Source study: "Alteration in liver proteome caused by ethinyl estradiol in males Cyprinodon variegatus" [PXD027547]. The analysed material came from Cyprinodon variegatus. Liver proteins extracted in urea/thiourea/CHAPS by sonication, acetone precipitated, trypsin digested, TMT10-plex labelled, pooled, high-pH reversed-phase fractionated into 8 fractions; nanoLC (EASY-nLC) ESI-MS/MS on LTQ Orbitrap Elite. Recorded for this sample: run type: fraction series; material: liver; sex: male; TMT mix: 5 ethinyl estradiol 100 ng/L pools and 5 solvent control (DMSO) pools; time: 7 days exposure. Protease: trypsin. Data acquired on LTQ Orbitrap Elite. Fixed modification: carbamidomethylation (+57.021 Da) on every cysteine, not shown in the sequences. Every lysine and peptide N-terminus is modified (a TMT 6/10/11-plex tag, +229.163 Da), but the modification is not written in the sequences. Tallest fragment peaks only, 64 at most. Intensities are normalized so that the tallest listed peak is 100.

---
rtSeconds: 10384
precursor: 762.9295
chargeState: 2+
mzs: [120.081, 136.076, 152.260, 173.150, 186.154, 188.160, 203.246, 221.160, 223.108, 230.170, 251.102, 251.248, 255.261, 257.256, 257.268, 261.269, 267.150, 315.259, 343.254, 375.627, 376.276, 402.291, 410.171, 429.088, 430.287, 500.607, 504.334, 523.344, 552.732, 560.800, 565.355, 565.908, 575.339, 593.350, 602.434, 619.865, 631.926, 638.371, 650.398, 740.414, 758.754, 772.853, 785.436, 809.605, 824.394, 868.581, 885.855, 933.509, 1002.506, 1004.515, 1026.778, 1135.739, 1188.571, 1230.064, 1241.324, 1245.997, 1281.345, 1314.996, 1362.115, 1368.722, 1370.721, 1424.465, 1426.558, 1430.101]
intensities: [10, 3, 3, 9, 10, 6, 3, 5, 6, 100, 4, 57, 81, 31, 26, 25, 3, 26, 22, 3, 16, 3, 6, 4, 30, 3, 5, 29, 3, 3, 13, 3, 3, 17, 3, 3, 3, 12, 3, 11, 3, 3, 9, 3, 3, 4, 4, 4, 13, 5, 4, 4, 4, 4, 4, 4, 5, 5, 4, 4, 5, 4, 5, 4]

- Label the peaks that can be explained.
  * 376.276 = y1 +K
* 523.344 = y2 +F
* 638.371 = y3 +D
* 785.436 = y4 +F
* 343.254 = b1 +L
* 430.287 = b2 +S
* 593.350 = b3 +Y
* 740.414 = b4 +F
* 1002.506 = b6 +FD
* 575.339 = b3-H2O
* 315.259 = a1
* 402.291 = a2
* 565.355 = a3
* 410.171 = internal-FFD
* 120.081 = immonium F
* 136.076 = immonium Y
* 230.170 = whole tag

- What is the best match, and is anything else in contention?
  LSYFFDFK
Chance of being right: 99%

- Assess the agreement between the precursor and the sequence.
  With a calculated m/z of 762.9288, the error comes to +1.0 ppm.